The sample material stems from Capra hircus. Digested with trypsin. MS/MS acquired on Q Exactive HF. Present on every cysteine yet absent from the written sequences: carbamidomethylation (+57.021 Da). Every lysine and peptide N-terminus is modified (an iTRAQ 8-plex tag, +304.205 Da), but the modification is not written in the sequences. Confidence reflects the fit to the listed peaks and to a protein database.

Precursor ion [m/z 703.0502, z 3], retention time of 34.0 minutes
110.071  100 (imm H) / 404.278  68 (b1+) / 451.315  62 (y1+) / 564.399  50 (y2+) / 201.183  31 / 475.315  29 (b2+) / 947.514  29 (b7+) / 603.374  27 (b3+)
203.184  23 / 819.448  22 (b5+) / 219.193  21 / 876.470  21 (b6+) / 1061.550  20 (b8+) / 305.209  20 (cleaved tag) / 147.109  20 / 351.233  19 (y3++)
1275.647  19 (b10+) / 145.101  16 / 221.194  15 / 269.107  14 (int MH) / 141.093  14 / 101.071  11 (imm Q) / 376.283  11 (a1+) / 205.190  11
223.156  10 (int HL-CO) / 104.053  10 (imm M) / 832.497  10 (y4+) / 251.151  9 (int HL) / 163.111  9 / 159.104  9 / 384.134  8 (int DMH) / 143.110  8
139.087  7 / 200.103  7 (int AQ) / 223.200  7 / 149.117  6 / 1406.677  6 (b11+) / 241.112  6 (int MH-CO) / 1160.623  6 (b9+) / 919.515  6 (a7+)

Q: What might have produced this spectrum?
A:
1. VAQTDGANVDMHLK	99%

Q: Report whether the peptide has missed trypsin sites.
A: Zero.